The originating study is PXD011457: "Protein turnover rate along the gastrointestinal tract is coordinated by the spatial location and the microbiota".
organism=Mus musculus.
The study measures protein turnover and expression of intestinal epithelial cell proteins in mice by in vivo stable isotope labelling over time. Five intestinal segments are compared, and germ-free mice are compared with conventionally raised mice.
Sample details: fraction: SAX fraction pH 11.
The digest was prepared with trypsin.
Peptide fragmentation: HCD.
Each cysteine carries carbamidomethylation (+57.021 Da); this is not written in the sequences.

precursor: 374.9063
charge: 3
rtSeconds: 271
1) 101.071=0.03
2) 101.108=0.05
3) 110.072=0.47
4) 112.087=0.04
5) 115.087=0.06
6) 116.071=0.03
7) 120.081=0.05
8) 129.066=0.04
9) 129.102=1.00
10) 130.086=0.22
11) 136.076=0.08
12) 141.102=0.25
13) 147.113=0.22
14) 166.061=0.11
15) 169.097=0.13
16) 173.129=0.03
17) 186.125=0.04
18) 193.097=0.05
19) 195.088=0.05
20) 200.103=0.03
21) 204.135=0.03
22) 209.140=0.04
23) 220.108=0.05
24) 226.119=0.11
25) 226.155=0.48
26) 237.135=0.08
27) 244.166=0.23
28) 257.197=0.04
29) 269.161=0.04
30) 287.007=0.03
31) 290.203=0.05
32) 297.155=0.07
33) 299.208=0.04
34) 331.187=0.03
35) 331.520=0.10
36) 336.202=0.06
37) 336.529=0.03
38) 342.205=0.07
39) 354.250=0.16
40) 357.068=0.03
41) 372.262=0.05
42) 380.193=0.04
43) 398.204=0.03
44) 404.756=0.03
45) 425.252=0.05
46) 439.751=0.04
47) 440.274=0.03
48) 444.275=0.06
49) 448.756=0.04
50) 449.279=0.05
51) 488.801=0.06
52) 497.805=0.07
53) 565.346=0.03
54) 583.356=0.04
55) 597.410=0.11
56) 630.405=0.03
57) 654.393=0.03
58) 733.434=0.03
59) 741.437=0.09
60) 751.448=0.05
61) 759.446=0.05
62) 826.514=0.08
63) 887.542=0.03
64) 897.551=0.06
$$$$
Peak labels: 147.113 -> y1 +K; 244.166 -> y2 +P; 372.262 -> y3 +K; 597.410 -> y5 +PK; 299.208 -> y5++; 826.514 -> y8 +GAT; 897.551 -> y9 +A; 449.279 -> y9++; 497.805 -> y10++ +P; 226.155 -> b2 +KP; 425.252 -> b5 +AGA; 751.448 -> b8 +TPK; 440.274 -> b9++ +K; 488.801 -> b10++ +P; 129.102 -> y1-H2O; 130.086 -> y1-NH3; 354.250 -> y3-H2O; 404.756 -> y8-H2O++; 336.202 -> b4-H2O; 169.097 -> b4-NH3++; 733.434 -> b8-H2O; 101.108 -> a1; 200.103 -> internal AGA; 226.119 -> internal PAG; 297.155 -> internal PAGA; 398.204 -> internal PAGAT
Putative peptide: KPAGATPKKPK (0.99)
Molecular formula: C51H91N15O13; Calculated mass: 1121.6921 Da; Matched intensity: 59%; Bonds covered: 8 of 10; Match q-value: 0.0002; Precursor neutral mass: 1121.697 Da